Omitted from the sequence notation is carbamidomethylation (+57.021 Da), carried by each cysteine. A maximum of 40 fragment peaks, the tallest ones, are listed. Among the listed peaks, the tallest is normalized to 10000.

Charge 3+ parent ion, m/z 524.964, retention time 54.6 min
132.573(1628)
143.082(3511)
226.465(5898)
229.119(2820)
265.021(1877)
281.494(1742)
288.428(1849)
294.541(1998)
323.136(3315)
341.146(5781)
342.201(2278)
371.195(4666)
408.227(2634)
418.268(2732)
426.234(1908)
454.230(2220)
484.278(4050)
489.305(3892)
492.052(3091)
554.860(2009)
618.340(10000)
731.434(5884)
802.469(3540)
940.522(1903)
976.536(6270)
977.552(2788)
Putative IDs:
- AALDLISSAIEATGLK, confident
Mods: none
Formula: C69H121N17O24
Calculated monoisotopic mass: 1571.8770 Da
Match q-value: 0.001
Measured neutral mass: 1571.870 Da
Peak labels: 618.340 (y6), 976.536 (y10), 731.434 (y7), 371.195 (b4), 484.278 (b5), 489.305 (y5), 802.469 (y8), 143.082 (b2), 229.119 (LD internal), 418.268 (y4), 342.201 (LDL internal)

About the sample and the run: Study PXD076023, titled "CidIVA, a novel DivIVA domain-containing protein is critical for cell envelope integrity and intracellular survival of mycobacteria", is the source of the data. The study examines the function of DivIVA-domain proteins of Mycobacterium smegmatis, here the interaction partners of Msm5083 in lipid biogenesis. Anti-FLAG immunoprecipitates from a strain expressing 3XFLAG-tagged Msm5083 and from a control strain carrying the empty 3XFLAG vector, both grown 12 h, were compared in four biological replicates each. The peptides result from digestion with trypsin. Tandem mass spectra were obtained on orbitrap by means of HCD fragmentation.